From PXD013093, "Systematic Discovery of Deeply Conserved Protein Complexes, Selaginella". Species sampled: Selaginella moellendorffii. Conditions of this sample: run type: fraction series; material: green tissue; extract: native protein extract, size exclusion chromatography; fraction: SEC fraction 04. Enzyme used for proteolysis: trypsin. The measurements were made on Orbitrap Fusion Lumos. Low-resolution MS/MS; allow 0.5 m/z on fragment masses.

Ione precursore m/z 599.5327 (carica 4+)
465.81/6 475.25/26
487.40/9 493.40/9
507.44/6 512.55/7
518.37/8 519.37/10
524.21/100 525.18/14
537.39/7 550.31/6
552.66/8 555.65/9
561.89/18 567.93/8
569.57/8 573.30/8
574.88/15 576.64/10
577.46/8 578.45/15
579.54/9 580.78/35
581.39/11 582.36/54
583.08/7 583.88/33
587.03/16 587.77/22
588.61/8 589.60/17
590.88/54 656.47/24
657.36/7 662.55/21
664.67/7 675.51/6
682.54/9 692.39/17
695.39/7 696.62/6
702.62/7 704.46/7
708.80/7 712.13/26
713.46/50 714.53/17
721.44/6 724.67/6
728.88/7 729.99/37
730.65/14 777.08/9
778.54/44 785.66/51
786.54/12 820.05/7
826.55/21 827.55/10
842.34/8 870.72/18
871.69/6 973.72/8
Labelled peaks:
493.40  y5
656.47  y6
713.46  y7
826.55  y8
973.72  y9
820.05  y15 2+
729.99  y20 3+
662.55  b12 2+
712.13  b13 2+
785.66  b14 2+
524.21  b14 3+
842.34  b15 2+
870.72  b16 2+
580.78  b16 3+
695.39  y7-H2O
475.25  y5-H2O or b13 3+
657.36  y6 isotope
714.53  y7 isotope
827.55  y8 isotope
Assignment: AHLIANHDGHQEVM[Oxidation]LGYSDSGK (high, 90%)
Precursor mass error: -0.2 ppm | Backbone bonds with an ion: 8 of 21 | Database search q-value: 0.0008 | Precursor neutral mass: 2394.102 Da